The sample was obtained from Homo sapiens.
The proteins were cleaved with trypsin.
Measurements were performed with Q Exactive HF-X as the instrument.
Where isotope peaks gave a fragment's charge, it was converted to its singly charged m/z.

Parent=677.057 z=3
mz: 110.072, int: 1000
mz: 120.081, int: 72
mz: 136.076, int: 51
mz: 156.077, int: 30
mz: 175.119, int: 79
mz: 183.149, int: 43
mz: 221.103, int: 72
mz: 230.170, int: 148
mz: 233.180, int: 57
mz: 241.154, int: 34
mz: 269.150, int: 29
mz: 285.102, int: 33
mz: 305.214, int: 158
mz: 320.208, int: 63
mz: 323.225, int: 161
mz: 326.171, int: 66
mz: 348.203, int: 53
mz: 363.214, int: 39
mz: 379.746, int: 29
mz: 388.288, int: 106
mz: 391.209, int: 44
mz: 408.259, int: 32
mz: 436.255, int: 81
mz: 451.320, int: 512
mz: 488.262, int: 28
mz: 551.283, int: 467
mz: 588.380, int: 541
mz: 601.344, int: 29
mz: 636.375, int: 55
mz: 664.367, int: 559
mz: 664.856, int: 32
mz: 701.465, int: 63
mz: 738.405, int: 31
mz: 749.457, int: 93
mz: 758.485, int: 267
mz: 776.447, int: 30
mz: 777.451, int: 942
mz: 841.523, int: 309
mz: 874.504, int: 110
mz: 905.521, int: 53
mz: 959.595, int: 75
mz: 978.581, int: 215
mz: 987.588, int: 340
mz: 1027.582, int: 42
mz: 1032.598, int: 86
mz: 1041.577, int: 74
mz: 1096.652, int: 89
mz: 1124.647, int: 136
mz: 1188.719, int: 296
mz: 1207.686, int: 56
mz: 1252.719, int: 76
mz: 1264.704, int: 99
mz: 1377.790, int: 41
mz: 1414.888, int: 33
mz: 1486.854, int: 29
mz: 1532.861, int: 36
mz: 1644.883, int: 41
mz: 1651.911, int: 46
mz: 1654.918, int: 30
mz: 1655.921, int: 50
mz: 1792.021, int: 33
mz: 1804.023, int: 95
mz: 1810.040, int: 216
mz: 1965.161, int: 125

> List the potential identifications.
[+304.2071]-MDLLPLHM[+15.9949]GLHK[+304.2071] - high, 99%

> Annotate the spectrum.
{"y1": 451.320, "y2": 588.380, "y3": 701.465, "y4": 758.485, "y4++": 379.746, "y5": 905.521, "y8": 1252.719, "b1": 436.255, "b2": 551.283, "b3": 664.367, "b4": 777.451, "b5": 874.504, "b6": 987.588, "b7": 1124.647, "b9++": 664.856, "y5-CH4SO": 841.523, "y6-CH4SO": 978.581, "y8-CH4SO": 1188.719, "y10-CH4SO": 1414.888, "b8-CH4SO": 1207.686, "b9-CH4SO": 1264.704, "b10-CH4SO": 1377.790, "a1": 408.259, "a3": 636.375, "a4": 749.457, "a6": 959.595, "a7": 1096.652, "HM[+15.9949] internal": 285.102, "PLH internal": 348.203, "imm(H)": 110.072, "tag ion": 305.214}

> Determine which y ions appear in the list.
y1, y2, y3, y4, y5 and y8.

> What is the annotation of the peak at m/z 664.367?
The peak at m/z 664.367 is assigned to b3, which represents the first 3 residues (MDL), charge 1+.